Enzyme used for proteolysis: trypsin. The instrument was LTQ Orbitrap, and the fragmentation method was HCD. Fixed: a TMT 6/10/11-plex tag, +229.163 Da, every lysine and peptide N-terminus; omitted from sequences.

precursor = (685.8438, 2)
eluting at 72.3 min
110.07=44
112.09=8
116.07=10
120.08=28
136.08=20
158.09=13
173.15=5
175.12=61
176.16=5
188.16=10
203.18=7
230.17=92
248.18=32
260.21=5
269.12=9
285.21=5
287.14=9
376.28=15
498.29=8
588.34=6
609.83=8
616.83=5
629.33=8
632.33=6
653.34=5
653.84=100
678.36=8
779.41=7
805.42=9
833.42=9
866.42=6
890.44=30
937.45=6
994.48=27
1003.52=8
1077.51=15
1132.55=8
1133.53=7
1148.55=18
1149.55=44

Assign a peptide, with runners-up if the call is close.
M[+15.9949]GAGMGFGLER - high, 99%

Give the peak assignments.
653.84  precursor-CH4SO²⁺
230.17  intact tag
175.12  y1
890.44  b8-CH4SO
120.08  imm F
994.48  y10
158.09  y1-NH3
833.42  b7-CH4SO
287.14  y2-NH3
1003.52  b9-CH4SO
112.09  imm R-NH3
498.29  b4-CH4SO
678.36  y6
629.33  b5-CH4SO
866.42  y8
937.45  y9

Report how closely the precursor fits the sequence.
A theoretical m/z of 685.8415 puts the error at +3.3 ppm.

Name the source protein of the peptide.
Heterogeneous nuclear ribonucleoprotein M (HNRNPM, P52272), residues 486 to 496.

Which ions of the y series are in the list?
y1, y6, y8, y9 and y10.

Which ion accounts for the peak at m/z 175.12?
That's y1 at m/z 175.12, in other words the last residue (R), charge 1+.